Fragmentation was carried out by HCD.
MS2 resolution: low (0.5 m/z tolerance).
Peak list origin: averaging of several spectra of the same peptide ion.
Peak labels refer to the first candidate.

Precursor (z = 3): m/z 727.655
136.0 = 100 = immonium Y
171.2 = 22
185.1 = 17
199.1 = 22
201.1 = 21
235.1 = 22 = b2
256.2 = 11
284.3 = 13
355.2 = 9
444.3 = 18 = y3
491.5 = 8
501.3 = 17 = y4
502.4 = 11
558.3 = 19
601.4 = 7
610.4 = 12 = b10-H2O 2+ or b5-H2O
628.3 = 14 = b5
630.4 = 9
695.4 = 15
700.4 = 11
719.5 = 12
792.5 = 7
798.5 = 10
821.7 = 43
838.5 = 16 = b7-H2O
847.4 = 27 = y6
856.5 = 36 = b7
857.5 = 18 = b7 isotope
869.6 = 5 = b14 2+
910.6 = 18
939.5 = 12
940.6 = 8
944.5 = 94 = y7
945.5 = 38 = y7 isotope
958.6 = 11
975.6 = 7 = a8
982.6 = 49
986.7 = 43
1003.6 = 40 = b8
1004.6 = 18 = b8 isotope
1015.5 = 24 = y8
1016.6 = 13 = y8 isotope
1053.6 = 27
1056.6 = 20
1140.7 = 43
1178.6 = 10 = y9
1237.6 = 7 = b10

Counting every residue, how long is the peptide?
The peptide has 17 residues.

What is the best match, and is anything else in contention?
- HPFM[Oxidation]VVEFYAPWC[Carbamidomethyl]GHC[Carbamidomethyl]K: 0.99

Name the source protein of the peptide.
Protein disulfide-isomerase (PDI, P52588), residues 51 to 67.

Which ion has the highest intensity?
The signal at m/z 136.0 corresponds to immonium Y, namely the immonium ion of tyrosine.

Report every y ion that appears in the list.
y3, y4, y6, y7, y8 and y9.